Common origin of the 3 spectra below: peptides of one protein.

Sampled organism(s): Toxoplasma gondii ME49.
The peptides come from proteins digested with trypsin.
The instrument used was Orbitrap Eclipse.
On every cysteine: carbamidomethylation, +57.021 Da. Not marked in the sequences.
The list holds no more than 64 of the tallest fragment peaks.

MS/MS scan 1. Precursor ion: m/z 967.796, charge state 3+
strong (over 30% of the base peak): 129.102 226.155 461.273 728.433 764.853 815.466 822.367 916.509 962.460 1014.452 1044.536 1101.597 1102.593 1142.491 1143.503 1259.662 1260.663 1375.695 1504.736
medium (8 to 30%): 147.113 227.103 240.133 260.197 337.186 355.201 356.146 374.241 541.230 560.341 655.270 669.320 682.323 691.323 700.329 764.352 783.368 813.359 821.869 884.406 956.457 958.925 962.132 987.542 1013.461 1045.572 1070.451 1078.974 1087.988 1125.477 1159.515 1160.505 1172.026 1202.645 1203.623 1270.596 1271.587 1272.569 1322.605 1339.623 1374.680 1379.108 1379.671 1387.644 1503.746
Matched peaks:
147.113,y1
260.197,y2
374.241,y3
461.273,y4
560.341,y5
728.433,y7
815.466,y8
916.509,y9
987.542,y10
1101.597,y12
1202.645,y13
1259.662,y14
1374.680,y15
1503.746,y16
226.155,b2
355.201,b3
669.320,b6
783.368,b7
884.406,b8
1013.461,b9
1142.491,b10
1270.596,b11
764.352,b13^2
821.869,b14^2
129.102,y1-18
337.186,b3-18
1125.477,b10-17
691.323,b12-17^2
813.359,b14-17^2
1078.974,b21-17^2
962.132,prec-17^3
227.103,internal-PE
356.146,internal-PEE
541.230,internal-PEENA
655.270,internal-PEENAN
764.853,b13^2+i
822.367,b14^2+i
1102.593,y12+i
1143.503,b10+i
1260.663,y14+i
1375.695,y15+i
Best hit: KPEENANTEEKQEDGTGGATSPAVSNLK (near certain, 99%)

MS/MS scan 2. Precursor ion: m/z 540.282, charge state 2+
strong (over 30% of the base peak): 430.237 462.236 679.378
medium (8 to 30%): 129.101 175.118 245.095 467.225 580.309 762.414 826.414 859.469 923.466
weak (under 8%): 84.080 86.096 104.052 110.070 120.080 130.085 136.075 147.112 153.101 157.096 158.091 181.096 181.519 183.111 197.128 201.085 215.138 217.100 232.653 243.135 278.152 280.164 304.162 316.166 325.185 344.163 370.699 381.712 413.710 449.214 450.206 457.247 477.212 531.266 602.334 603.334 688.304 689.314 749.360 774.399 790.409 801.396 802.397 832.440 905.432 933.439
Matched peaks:
175.118,y1
304.162,y2
467.225,y3
580.309,y4
679.378,y5
826.414,y6
413.710,y6^2
923.466,y7
462.236,y7^2
157.096,b2
158.091,y1-17
449.214,y3-18
762.414,y6-64
381.712,y6-64^2
859.469,y7-64
430.237,y7-64^2
129.101,a2
197.128,internal-VP
217.100,internal-PM[Oxidation]-28
245.095,internal-PM[Oxidation]
344.163,internal-VPM[Oxidation]
457.247,internal-PM[Oxidation]VI
86.096,imm. L/I
104.052,imm. M
136.075,imm. Y
Best hit: GVPM[Oxidation]VIYER (near certain, 99%)

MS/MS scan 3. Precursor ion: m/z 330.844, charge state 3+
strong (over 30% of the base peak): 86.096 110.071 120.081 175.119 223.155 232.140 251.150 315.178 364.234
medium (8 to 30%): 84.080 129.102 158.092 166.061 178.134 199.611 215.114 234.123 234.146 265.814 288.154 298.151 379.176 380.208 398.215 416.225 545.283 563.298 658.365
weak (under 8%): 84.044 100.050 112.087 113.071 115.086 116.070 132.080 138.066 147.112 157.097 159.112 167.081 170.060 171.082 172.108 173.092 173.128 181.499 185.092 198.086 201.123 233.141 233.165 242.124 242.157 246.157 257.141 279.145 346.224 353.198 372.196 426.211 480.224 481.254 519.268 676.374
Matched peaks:
175.119,y1
232.140,y2
379.176,y3
480.224,y4
251.150,b2
364.234,b3
158.092,y1-17
215.114,y2-17
315.178,y3-64
416.225,y4-64
676.374,y6-64
233.141,b2-18
346.224,b3-18
223.155,a2
398.215,internal-HLF
86.096,imm. L/I
110.071,imm. H
112.087,imm. R-17
120.081,imm. F
Best hit: LHLFTM[Oxidation]GR (near certain, 99%)

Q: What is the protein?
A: Nuclear factor NF4 (TGME49_205580, A0A125YNJ5).

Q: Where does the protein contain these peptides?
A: KPEENANTEEKQEDGTGGATSPAVSNLK (45-72), LHLFTMGR (104-111), GVPMVIYER (221-229).

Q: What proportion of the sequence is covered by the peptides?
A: Together they cover 45 out of 497 residues (9%).